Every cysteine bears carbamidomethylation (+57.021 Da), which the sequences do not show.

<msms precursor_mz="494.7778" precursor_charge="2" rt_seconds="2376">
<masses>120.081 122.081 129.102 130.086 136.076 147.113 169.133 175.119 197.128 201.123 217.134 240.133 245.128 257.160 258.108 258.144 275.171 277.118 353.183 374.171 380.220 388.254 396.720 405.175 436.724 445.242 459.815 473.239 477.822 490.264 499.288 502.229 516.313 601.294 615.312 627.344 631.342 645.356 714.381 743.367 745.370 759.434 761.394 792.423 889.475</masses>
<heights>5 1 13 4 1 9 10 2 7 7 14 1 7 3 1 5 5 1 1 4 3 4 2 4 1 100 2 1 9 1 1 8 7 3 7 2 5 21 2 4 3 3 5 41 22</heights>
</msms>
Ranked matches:
1. VPFEQIQK (99%)
PTMs: none
Formula: C46H73N11O13
Mass error: +2.1 ppm
Matched intensity: 88%
Cleavages seen: 7 of 7
Protein match: Synaptotagmin-1 (SYT1, P21579)
Taxon: Homo sapiens
Order not shown by the fragments: none
Assignments: 445.24: y7 2+ | 792.42: y6 | 889.48: y7 | 645.36: y5 | 217.13: PF-CO internal | 129.10: y1-H2O | 169.13: a2 | 147.11: y1 | 502.23: PFEQ internal | 197.13: b2 | 615.31: PFEQI internal | 516.31: y4 | 245.13: PF internal | 120.08: Imm-F | 275.17: y2 | 258.14: y2-NH3 | 405.18: FEQ internal | 374.17: PFE internal | 743.37: PFEQIQ internal | 130.09: y1-NH3 | 388.25: y3 | 257.16: y2-H2O | 601.29: b5 | 627.34: y5-H2O | 714.38: b6 | 396.72: y6 2+ | 258.11: EQ internal | 277.12: FE internal | 499.29: y4-NH3 | 436.72: y7-NH3 2+ | 473.24: b4

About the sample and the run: This one is from Homo sapiens. The fragments were produced by HCD.